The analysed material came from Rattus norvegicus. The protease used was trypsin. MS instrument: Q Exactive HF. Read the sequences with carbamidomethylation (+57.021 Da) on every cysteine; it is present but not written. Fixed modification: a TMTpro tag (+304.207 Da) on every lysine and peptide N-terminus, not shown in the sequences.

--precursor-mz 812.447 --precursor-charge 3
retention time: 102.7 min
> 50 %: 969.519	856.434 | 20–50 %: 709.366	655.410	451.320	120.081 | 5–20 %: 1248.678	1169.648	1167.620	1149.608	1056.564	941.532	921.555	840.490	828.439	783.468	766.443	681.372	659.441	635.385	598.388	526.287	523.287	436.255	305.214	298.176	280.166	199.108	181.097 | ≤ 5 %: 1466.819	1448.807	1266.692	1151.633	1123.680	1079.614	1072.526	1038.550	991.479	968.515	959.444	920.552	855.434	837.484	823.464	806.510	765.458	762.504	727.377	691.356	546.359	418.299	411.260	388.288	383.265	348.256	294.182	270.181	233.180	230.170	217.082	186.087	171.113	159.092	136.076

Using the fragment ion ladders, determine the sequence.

A neutral mass of 2434.319 Da follows from the precursor at m/z 812.447 with charge 3+.

y series (read from the C-terminus; start 19.018, water plus a proton):
y1 451.320: +432.302 = K(+304.21)
y2 598.388: +147.068 = F
y3 655.410: +57.022 = G
y4 783.468: +128.058 = Q
y5 840.490: +57.022 = G
y6 941.532: +101.042 = T
y7 1056.564: +115.032 = D
y8 1169.648: +113.084 = L/I
y ion 1466.819: +297.171 = an open gap
From: last y ion; to: whole peptide (MH+); difference: 968.51 = an open gap

Reading the b ions from the N-terminus, with a proton (1.007) as the start:
b1 436.255: +435.248 = M with the terminal +304.21
b2 523.287: +87.032 = S
b3 709.366: +186.079 = W
b4 856.434: +147.068 = F
b5 969.519: +113.085 = L/I
b7 1167.620: +198.101 = a gap consistent with P + T
b8 1266.692: +99.072 = V

Putting the steps together: MSWFL<198.101>VLDTGQGFK. This is not a full sequence. L stands for leucine or isoleucine, which have the same mass.

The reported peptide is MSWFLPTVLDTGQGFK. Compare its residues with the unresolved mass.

Gap 198.101 -> PT (198.100)
Its calculated mass is 2434.322 Da, and the precursor gives 2434.319.

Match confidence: 99%
Explained peaks:
451.320 y1 +K
598.388 y2 +F
655.410 y3 +G
783.468 y4 +Q
840.490 y5 +G
941.532 y6 +T
1056.564 y7 +D
1169.648 y8 +L
1466.819 y11 +PTV
436.255 b1 +M
523.287 b2 +S
709.366 b3 +W
856.434 b4 +F
969.519 b5 +L
1167.620 b7 +PT
1266.692 b8 +V
765.458 y4-H2O
766.443 y4-NH3
823.464 y5-NH3
1038.550 y7-H2O
1151.633 y8-H2O
1448.807 y11-H2O
691.356 b3-H2O
1149.608 b7-H2O
1248.678 b8-H2O
681.372 a3
828.439 a4
171.113 int(PT-CO)
181.097 int(PT-H2O)
186.087 int(GQ)
199.108 int(PT)
217.082 int(DT)
280.166 int(PTV-H2O)
298.176 int(PTV)
411.260 int(LPTV)
526.287 int(PTVLD)
120.081 immonium F
159.092 immonium W
305.214 tag ion